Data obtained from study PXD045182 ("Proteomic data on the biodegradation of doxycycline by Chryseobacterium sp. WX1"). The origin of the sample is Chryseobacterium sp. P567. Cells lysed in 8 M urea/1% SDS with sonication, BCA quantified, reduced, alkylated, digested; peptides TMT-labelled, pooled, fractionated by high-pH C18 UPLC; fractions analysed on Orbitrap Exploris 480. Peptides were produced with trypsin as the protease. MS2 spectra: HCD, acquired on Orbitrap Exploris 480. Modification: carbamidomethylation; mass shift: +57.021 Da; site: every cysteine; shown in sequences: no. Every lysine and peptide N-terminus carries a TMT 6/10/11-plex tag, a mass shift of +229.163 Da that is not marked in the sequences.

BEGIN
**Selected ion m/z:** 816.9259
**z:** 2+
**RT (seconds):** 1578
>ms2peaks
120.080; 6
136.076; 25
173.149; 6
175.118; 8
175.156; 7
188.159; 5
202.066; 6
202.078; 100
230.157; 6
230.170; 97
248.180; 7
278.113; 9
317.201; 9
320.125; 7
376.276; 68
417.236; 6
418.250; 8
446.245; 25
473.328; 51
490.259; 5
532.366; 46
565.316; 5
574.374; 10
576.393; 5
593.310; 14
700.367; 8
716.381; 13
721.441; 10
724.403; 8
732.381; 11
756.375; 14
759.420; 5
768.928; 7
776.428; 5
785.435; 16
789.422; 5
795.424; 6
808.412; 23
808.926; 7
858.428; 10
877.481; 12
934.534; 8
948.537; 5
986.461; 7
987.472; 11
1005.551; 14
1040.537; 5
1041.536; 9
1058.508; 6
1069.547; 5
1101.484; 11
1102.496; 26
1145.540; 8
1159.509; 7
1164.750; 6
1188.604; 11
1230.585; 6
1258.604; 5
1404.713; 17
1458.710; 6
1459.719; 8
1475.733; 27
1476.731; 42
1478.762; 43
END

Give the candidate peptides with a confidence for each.
SEFYTEDGVK
Estimated confidence: 99%
Alternative assignments: -

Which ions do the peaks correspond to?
{"230.17": "cleaved tag", "376.28": "y1", "532.37": "y3", "446.25": "b2", "136.08": "immonium Y", "808.41": "precursor-NH3^2+", "756.38": "b4", "593.31": "b3", "877.48": "y6", "1101.48": "b7", "317.20": "b1", "418.25": "a2", "986.46": "b6", "120.08": "immonium F", "565.32": "a3", "1040.54": "y7", "776.43": "y5", "759.42": "y5-NH3"}

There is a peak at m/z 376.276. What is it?
Peak m/z 376.276 -> y1: the last residue (K), charge 1+.